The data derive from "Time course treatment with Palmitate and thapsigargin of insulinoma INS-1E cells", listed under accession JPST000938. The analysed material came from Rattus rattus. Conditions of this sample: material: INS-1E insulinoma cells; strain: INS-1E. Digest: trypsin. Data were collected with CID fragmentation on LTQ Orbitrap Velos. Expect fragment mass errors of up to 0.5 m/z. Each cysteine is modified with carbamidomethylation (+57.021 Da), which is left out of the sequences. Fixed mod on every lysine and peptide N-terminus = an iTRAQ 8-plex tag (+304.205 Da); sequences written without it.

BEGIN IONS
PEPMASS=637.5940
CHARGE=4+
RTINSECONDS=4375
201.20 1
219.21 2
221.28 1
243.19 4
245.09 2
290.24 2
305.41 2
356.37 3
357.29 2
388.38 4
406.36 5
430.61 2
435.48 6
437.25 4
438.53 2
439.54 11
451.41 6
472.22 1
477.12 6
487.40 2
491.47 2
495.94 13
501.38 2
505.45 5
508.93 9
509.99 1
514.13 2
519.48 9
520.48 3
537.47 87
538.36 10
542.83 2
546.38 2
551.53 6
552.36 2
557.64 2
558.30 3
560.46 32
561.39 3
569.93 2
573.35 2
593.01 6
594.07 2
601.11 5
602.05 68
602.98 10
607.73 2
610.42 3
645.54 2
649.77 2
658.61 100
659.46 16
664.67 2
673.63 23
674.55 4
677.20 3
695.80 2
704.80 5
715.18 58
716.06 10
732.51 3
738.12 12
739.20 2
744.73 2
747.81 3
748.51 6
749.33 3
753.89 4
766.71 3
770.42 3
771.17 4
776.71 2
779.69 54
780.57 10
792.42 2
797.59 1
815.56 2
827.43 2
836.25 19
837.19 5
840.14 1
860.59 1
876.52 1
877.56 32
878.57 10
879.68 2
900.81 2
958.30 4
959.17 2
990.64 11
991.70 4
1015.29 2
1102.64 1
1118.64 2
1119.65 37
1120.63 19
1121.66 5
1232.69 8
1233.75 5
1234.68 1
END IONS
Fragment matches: {"219.21": "y3^2+", "290.24": "y2", "406.36": "b1", "435.48": "y4^2+", "437.25": "y3", "439.54": "y8^3+ or b5^2+", "491.47": "a2", "495.94": "b6^2+", "501.38": "b2-H2O", "508.93": "y5^2+", "519.48": "b2", "520.48": "b2 iso1", "537.47": "y6^2+", "560.46": "b7^2+", "602.05": "y7^2+", "658.61": "y8^2+", "673.63": "b9^2+", "715.18": "y9^2+", "738.12": "b10^2+", "748.51": "b4", "749.33": "b4 iso1", "779.69": "y10^2+", "836.25": "y11^2+", "877.56": "b5", "878.57": "b5 iso1", "900.81": "y12^2+", "958.30": "y13^2+", "990.64": "b6", "991.70": "b6 iso1", "1119.65": "b7", "1120.63": "b7 iso1", "1232.69": "b8", "1233.75": "b8 iso1"}
Top candidate: TLNDELEIIEGM[Oxidation]KFDR
Estimated probability: 0.99
Modified residues: oxidation on M12 | Formula: C97[13C]14H183N27[15N]2O36S | Monoisotopic mass: 2546.3512 Da | Error: -1.7 ppm | From protein: 60 kDa heat shock protein, mitochondrial (Hspd1, P63039) | Protein positions: 206-221 | Observed mass: 2546.347 Da